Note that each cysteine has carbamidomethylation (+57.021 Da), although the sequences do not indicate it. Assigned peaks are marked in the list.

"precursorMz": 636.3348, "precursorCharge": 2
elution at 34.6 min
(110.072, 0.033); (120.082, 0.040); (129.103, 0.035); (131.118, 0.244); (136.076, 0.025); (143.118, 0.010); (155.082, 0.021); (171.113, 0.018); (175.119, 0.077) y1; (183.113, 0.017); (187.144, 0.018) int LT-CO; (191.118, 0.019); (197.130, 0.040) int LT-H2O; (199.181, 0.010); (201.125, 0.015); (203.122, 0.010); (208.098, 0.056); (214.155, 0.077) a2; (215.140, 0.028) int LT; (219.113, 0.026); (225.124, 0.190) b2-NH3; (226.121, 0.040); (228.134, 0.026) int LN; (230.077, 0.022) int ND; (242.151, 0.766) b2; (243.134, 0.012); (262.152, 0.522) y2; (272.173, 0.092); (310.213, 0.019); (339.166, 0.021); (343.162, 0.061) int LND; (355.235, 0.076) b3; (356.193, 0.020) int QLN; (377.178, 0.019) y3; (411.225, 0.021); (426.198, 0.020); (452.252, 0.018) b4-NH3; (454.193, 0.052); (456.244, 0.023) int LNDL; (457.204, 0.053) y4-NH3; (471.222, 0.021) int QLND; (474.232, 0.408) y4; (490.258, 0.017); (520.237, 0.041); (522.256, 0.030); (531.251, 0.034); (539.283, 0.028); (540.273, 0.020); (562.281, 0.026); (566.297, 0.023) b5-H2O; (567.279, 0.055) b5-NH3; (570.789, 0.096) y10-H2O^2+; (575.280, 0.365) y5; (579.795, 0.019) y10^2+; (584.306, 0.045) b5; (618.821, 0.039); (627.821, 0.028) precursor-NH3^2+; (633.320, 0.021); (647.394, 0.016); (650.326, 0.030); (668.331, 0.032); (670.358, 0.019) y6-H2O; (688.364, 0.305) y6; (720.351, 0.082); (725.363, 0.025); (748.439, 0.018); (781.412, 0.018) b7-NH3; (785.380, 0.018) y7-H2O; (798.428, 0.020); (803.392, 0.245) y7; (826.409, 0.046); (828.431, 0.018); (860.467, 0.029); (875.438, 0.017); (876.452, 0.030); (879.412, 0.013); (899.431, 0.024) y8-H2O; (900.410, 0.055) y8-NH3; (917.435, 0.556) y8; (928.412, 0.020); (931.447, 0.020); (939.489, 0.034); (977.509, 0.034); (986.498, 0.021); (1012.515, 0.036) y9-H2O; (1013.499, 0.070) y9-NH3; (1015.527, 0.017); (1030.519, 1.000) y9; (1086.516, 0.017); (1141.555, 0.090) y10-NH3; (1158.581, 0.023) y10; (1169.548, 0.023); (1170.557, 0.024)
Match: LQLNDLTPDSR (high)
Modifications: none; Calculated monoisotopic mass: 1270.6517 Da; Bonds covered: 10 of 10; Source protein: Transmembrane protein 25 (TMEM25, Q86YD3); Measured neutral mass: 1270.655 Da; Residues whose order the peaks leave open: none

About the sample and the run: Sample origin: Homo sapiens. These are HCD spectra.